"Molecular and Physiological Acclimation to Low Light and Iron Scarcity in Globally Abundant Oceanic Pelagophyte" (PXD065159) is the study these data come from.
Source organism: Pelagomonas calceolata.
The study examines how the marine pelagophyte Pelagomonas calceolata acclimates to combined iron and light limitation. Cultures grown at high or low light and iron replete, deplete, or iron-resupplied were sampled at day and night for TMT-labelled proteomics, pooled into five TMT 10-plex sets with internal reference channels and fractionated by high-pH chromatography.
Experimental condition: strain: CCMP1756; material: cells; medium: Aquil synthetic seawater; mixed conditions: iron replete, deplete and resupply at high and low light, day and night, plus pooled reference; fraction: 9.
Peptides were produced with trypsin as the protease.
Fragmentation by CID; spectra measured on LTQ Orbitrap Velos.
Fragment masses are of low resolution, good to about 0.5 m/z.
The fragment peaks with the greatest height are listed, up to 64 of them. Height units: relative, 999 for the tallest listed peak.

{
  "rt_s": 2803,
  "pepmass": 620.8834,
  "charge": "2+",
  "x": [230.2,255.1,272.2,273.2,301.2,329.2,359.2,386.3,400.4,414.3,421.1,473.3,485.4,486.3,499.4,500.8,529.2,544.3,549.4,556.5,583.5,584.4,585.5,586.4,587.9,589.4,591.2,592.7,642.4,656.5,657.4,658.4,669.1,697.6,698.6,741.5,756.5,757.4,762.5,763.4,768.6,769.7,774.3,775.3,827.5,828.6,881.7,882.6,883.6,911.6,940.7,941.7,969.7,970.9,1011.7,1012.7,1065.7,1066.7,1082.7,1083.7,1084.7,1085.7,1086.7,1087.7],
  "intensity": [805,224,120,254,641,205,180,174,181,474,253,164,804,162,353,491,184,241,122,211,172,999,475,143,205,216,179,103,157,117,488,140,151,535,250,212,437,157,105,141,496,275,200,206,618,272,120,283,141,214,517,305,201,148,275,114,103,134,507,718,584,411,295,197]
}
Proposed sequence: (tmt)-ALAVIANSPR (very strong, 99%)
Elemental formula: C52[13C]4H98N15[15N]O15
Theoretical neutral mass: 1239.7502 Da
Mass error: +1.6 ppm
Explained intensity: 54%
Backbone bonds with an ion: 9 of 9
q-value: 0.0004
Protein match: TATA-binding protein interacting (TIP20) domain-containing protein (PECAL_5P16720, A0A8J2X381)
Organism: Pelagomonas calceolata
Precursor neutral mass: 1239.752 Da
Matched peaks:
272.2: y2+
301.2: b1+
329.2: y6++
359.2: y3+
386.3: a2+
414.3: b2+
473.3: y4+
485.4: b3+
486.3: b3+ iso1
544.3: y5+
556.5: a4+
584.4: b4+
585.5: b4+ iso1
657.4: y6+
658.4: y6+ iso1
697.6: b5+
698.6: b5+ iso1
756.5: y7+
757.4: y7+ iso1
768.6: b6+
769.7: b6+ iso1
827.5: y8+
828.6: y8+ iso1
882.6: b7+
883.6: b7+ iso1
940.7: y9+
941.7: y9+ iso1
969.7: b8+
970.9: b8+ iso1
1066.7: b9+